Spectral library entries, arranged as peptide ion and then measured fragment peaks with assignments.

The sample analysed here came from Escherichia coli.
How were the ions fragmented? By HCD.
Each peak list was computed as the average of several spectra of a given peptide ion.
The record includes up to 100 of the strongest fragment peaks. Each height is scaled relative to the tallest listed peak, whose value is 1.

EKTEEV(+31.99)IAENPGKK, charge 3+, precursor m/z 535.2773
120.081 0.214
127.086 0.058
129.066 0.087
129.102 1.000 = y1-18
130.087 0.150 = y1-17
136.076 0.097
141.102 0.077
143.081 0.061
147.113 0.273 = y1
154.086 0.048
155.081 0.097
157.134 0.225
161.092 0.114
167.055 0.052
169.097 0.092
171.149 0.061
172.108 0.098
173.092 0.087
175.119 0.130
183.113 0.045
185.128 0.078
186.124 0.094
201.087 0.126
201.124 0.057
203.103 0.059
222.123 0.055
225.043 0.051
231.098 0.170
233.165 0.146
239.095 0.084
240.134 0.390 = b2-18
244.093 0.053
254.150 0.064
258.145 0.172 = b2
259.093 0.062
261.160 0.064
272.166 0.049 = y5^2+
283.177 0.313 = internal PGK
298.164 0.046
299.062 0.290
306.160 0.334
318.157 0.048
332.231 0.070 = y3
334.691 0.062
341.183 0.069 = b3-18
359.194 0.076 = b3
360.141 0.211 = internal TEE
361.689 0.117
369.178 0.050
372.205 0.051 = y7^2+
383.697 0.091
397.218 0.053 = internal NPGK
406.219 0.411
415.038 0.099
419.216 0.119
427.268 0.225
428.756 0.124
429.284 0.458 = y4
444.265 0.052
454.733 0.130
459.210 0.114
470.222 0.111 = b4-18
479.715 0.202
482.718 0.158
488.240 0.099 = b4
518.209 0.053
543.327 0.230 = y5
581.259 0.095
599.266 0.209 = b5-18
617.280 0.236 = b5
632.328 0.079
652.319 0.138
654.357 0.056 = y6-18
669.331 0.283
672.369 0.382 = y6
680.327 0.070
684.336 0.059
688.351 0.155
698.337 0.283
716.346 0.271
722.371 0.169
740.372 0.061
743.406 0.699 = y7
756.885 0.055
757.386 0.079
776.382 0.088
801.437 0.070
809.416 0.065
811.421 0.139
829.434 0.121
837.427 0.088
856.490 0.226 = y8
882.457 0.057
891.374 0.141
894.399 0.052
900.468 0.066
908.461 0.146
922.398 0.048
1029.512 0.063
1143.550 0.070
Confidence in the match: near certain, 99%

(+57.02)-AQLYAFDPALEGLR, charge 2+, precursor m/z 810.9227
120.082 0.205 = Imm-F
129.104 0.146
136.077 0.161 = Imm-Y
143.119 0.910
146.094 0.420
159.093 0.075
167.094 0.053
175.120 0.210 = y1
183.078 0.074
188.141 0.189
197.129 0.048
198.126 0.050
212.105 0.193
214.156 0.035 = internal QL-28
228.136 0.035
229.131 0.062 = a2
240.137 0.054
242.151 0.052 = internal QL
254.152 0.086
257.126 1.000 = b2
271.179 0.048 = y2-17
272.173 0.076
299.174 0.345
325.189 0.062
345.227 0.105 = y3
370.212 0.385 = b3
412.259 0.142
433.211 0.043
463.254 0.080
533.275 0.070 = b4
587.281 0.139 = b5-17
755.447 0.948 = y7
870.471 0.120 = y8
1017.542 0.152 = y9
1088.586 0.247 = y10
1109.552 0.083
1251.646 0.284 = y11
1321.698 0.057
1364.735 0.165 = y12
Confidence in the match: near certain, 99%